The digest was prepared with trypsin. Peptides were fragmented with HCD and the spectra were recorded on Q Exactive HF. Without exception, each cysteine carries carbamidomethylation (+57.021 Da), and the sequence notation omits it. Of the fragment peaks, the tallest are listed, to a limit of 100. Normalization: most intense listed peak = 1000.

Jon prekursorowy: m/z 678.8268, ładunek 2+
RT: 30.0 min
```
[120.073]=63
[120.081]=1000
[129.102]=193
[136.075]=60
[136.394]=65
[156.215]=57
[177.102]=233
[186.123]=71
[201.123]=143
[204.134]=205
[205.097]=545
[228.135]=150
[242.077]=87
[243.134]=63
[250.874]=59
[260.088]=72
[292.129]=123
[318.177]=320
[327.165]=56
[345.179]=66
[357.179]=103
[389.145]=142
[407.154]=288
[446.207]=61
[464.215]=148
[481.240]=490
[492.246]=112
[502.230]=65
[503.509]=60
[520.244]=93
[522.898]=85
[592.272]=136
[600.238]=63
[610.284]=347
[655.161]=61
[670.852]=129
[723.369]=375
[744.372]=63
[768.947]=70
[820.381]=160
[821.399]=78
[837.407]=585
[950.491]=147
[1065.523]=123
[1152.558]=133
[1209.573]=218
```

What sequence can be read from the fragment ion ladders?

Precursor m/z 678.8268 at 2+ works out to 1355.639 Da neutral mass.

y series | from C-terminus | start H2O + H+ (19.018):
y2 204.134: +185.116 = a gap that fits G + K (order open)
y3 318.177: +114.043 = N
y4 481.240: +163.063 = Y
y5 610.284: +129.044 = E
y6 723.369: +113.085 = L/I
y7 837.407: +114.038 = N
y8 950.491: +113.084 = L/I
y9 1065.523: +115.032 = D
y10 1152.558: +87.035 = S
y11 1209.573: +57.015 = G
Gap from the last y ion to MH+: 147.07 = F

b ladder, read from the N-terminal end, beginning with a proton (1.007):
b2 205.097: +204.090 = a gap that fits F + G (order open)
b3 292.129: +87.032 = S
b4 407.154: +115.025 = D
b5 520.244: +113.090 = L/I

The steps fix FGSDLNLEYN[185.116], where a mass stands for residues that they leave open. Mass does not tell L from I, so L stands for either.

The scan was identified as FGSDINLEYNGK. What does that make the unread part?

185.116 Da is GK, whose residues add up to 185.116.
Peptide mass: 1355.636 Da (calculated).

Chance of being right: 99%
Peaks accounted for: {"y2": 204.134, "y3": 318.177, "y4": 481.240, "y5": 610.284, "y6": 723.369, "y7": 837.407, "y8": 950.491, "y9": 1065.523, "y10": 1152.558, "y11": 1209.573, "b2": 205.097, "b3": 292.129, "b4": 407.154, "b5": 520.244, "y1-H2O": 129.102, "y2-H2O": 186.123, "y4-NH3": 464.215, "y5-H2O": 592.272, "y7-NH3": 820.381, "b4-H2O": 389.145, "b5-H2O": 502.230, "a2": 177.102, "a5": 492.246, "internal-IN": 228.135, "internal-GSD-H2O": 242.077, "internal-LE": 243.134, "internal-GSD": 260.088, "internal-NLE": 357.179, "imm F": 120.081, "imm Y": 136.075}